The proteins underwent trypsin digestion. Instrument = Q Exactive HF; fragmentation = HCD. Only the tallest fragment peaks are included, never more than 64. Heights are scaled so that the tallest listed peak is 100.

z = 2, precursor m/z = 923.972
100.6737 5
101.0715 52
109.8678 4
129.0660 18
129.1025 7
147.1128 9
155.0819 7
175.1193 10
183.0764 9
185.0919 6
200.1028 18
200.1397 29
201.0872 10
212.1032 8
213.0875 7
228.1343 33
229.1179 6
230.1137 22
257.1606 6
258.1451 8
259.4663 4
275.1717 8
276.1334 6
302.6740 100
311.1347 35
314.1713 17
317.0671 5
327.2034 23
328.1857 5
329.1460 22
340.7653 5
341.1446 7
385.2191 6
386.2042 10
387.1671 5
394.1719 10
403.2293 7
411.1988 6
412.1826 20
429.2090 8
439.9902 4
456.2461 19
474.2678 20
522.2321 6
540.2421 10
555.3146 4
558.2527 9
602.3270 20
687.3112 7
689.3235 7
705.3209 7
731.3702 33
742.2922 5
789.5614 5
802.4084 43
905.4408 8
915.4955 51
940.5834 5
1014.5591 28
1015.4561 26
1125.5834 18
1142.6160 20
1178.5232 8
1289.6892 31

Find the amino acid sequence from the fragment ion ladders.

Neutral precursor mass: 1845.929 Da, from m/z 923.972 at charge 2+.

y series | from C-terminus | start H2O + H+ (19.018):
y1 147.1128: +128.0950 = K
y2 275.1717: +128.0589 = Q
y3 403.2293: +128.0576 = Q
y4 474.2678: +71.0385 = A
y5 602.3270: +128.0592 = Q
y6 731.3702: +129.0432 = E
y7 802.4084: +71.0382 = A
y8 915.4955: +113.0871 = L/I
y9 1014.5591: +99.0636 = V
y10 1142.6160: +128.0569 = Q
y11 1289.6892: +147.0732 = F
What is left from the last y ion to MH+: 557.25 = an unread stretch

b-ion series, N-terminus onward, starting at 1.007 (a proton):
b2 201.0872: +200.0799 = tentatively A + E, or C + P, order unknown
b3 329.1460: +128.0588 = Q
b5 558.2527: +229.1067 = tentatively Q + T, order unknown
b6 705.3209: +147.0682 = F

Reading, N- to C-terminus: {200.0799}Q{229.1067}FQVLAEQAQQK (unresolved stretches are given as masses). I and L are not distinguished.

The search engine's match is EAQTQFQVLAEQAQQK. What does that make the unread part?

200.0799 Da is EA, whose residues add up to 200.080.
229.1067 Da is TQ, whose residues add up to 229.106.
Its calculated mass is 1845.922 Da, and the precursor gives 1845.929.

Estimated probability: 0.99
Matched peaks:
101.0715  imm Q
129.1025  y1-18
147.1128  y1
183.0764  b2-18
200.1028  internal AQ
200.1397  internal QV-28
201.0872  b2
212.1032  internal QT-18
228.1343  internal QV
230.1137  internal QT
257.1606  y2-18
258.1451  y2-17
275.1717  y2
276.1334  internal QF
311.1347  b3-18
314.1713  internal LAE
329.1460  b3
385.2191  y3-18
386.2042  y3-17
403.2293  y3
412.1826  b4-18
429.2090  internal AQTQ
474.2678  y4
540.2421  b5-18
558.2527  b5
602.3270  y5
687.3112  b6-18
705.3209  b6
731.3702  y6
802.4084  y7
915.4955  y8
1014.5591  y9
1125.5834  y10-17
1142.6160  y10
1289.6892  y11